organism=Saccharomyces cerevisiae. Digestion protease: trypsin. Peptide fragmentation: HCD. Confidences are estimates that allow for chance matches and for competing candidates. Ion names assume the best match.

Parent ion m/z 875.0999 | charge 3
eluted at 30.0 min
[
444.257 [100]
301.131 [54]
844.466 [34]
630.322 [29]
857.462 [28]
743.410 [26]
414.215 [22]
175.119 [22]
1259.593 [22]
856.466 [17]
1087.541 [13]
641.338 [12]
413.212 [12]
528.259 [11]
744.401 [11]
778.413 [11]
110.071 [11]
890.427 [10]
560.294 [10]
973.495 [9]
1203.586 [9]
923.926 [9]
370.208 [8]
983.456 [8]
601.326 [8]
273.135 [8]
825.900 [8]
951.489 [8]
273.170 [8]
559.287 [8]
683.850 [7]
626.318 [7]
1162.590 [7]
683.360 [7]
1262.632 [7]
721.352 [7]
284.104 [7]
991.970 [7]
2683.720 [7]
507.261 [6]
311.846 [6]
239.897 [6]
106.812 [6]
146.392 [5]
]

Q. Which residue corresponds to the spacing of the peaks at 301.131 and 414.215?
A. The residue mass of leucine or isoleucine (L/I) is 113.084, which matches the gap of 113.084.

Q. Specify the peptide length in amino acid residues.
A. Residue count: 23.

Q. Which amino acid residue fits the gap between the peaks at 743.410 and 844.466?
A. Delta = 101.056; match: threonine (T) (residue mass 101.048).

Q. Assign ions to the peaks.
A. 110.071 is immonium H; 175.119 is y1; 273.135 is a2; 301.131 is b2; 414.215 is b3; 444.257 is y4; 528.259 is b4; 559.287 is y5; 626.318 is b10++; 630.322 is y6; 641.338 is b5; 743.410 is y7; 778.413 is b6; 825.900 is b14++; 844.466 is y8; 890.427 is b15++; 973.495 is y9; 983.456 is y18-NH3++; 991.970 is y18++; 1087.541 is y10; 1259.593 is y12

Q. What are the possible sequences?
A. YHLNIHKDTELGDNETIADPTAR (confidence 0.99)

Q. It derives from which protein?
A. Mitochondrial zinc maintenance protein 1, mitochondrial (MZM1, Q03429), residues 84 to 106.

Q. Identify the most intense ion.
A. It is y4 at m/z 444.257: the last 4 residues (PTAR), charge 1+.